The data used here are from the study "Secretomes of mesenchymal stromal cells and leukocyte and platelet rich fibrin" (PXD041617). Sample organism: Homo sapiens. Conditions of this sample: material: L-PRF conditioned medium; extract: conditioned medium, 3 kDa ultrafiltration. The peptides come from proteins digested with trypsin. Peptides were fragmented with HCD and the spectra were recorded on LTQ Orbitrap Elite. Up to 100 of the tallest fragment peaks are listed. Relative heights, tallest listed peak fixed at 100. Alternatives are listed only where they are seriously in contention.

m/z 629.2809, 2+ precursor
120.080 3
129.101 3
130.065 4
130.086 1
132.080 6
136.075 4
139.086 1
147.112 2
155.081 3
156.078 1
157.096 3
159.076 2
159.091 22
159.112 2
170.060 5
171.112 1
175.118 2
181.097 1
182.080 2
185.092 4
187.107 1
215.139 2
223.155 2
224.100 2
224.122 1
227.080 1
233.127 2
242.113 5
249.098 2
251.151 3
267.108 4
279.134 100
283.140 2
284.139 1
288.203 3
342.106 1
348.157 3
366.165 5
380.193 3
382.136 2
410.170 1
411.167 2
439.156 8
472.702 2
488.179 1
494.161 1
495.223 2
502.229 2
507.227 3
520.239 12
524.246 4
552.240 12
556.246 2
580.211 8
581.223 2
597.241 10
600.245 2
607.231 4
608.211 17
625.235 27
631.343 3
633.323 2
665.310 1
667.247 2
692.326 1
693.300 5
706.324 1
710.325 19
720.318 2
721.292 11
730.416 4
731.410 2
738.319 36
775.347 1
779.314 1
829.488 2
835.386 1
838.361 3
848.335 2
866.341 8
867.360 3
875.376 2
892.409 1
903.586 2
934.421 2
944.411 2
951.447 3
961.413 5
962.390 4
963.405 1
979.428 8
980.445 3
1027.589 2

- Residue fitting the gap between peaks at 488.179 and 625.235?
  The separation is 137.056, consistent with histidine (H) at residue mass 137.059.

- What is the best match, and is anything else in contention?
  WGDEHIPGSPY
Estimated probability: 0.99

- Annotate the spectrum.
  immonium Y 136.075
int PG 155.081
int SP-CO 157.096
immonium W 159.091
y1+ 182.080
int SP 185.092
int HI-CO 223.155
int PGS-H2O 224.100
int PGS 242.113
int EH-H2O 249.098
int HI 251.151
int EH 267.108
y2+ 279.134
y3-H2O+ 348.157
y3+ 366.165
int EHI 380.193
int DEH 382.136
int GDEH 439.156
b4+ 488.179
int DEHI 495.223
y5-H2O+ 502.229
y5+ 520.239
a5+ 597.241
b5-H2O+ 607.231
b5+ 625.235
y6+ 633.323
a6+ 710.325
b6+ 738.319
b9-H2O+ 961.413
b9+ 979.428

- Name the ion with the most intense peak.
  At m/z 279.134 the ion is y2+, which denotes the last 2 residues (PY), charge 1+.

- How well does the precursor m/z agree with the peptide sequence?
  The m/z should be 629.2804 in theory, so the error is +0.8 ppm.

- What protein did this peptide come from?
  Filamin-A (FLNA, P21333), residues 2632 to 2642.

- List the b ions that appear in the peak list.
  b4, b5, b6 and b9.